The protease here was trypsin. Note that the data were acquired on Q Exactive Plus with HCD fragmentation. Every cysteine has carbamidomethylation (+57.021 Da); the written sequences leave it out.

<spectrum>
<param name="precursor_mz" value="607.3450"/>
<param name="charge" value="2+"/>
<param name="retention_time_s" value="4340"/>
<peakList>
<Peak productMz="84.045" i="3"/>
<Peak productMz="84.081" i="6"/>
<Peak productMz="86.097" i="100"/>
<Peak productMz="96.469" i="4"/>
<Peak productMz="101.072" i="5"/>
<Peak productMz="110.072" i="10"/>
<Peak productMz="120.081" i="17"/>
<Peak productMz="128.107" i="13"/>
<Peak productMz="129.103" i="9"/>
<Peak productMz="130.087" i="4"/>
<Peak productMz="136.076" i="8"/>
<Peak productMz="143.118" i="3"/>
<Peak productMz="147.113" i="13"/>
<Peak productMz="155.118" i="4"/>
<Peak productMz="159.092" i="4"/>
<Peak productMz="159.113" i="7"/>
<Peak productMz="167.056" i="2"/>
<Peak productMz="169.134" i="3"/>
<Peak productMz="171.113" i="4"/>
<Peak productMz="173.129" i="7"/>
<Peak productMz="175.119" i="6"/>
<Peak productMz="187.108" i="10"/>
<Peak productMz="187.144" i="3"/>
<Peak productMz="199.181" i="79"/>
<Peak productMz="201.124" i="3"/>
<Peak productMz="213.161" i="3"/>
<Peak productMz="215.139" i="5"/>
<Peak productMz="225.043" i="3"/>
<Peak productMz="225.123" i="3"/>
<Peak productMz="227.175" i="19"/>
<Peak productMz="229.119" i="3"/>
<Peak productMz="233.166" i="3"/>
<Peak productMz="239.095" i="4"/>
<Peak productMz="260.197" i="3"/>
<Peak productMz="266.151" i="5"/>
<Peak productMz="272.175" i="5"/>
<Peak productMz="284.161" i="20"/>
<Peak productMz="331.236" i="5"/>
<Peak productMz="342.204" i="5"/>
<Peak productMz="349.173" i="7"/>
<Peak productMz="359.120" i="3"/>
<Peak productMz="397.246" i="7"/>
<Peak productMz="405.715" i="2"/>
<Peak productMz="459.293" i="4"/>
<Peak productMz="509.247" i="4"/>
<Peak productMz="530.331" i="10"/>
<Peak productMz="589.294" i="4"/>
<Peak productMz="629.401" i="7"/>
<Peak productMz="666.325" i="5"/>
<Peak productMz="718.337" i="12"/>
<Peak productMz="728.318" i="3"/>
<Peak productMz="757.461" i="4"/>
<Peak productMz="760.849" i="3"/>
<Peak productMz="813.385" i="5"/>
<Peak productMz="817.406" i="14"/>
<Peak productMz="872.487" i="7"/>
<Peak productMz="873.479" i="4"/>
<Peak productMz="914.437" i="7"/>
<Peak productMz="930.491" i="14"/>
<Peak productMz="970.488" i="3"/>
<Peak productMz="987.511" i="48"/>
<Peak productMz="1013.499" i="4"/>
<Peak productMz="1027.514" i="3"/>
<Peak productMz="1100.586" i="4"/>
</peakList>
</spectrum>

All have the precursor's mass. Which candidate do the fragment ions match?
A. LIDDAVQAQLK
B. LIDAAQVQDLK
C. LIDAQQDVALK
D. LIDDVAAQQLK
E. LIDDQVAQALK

E, that is, LIDDQVAQALK. Matched fragment ions of the b and y series: 9 for A, 7 for B, 8 for C, 8 for D and 12 for E.

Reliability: confident, 99%
Marked peaks: [(84.045, "immonium Q-NH3"), (84.081, "immonium K-NH3"), (86.097, "immonium L/I"), (101.072, "immonium Q"), (129.103, "y1-H2O+"), (130.087, "y1-NH3+"), (143.118, "VA-CO internal"), (147.113, "y1+"), (171.113, "VA internal"), (199.181, "a2+"), (201.124, "ID-CO internal"), (227.175, "b2+"), (229.119, "ID internal"), (260.197, "y2+"), (331.236, "y3+"), (342.204, "b3+"), (359.120, "DDQ internal"), (459.293, "y4+"), (530.331, "y5+"), (629.401, "y6+"), (757.461, "y7+"), (872.487, "y8+"), (970.488, "y9-NH3+"), (987.511, "y9+"), (1100.586, "y10+")]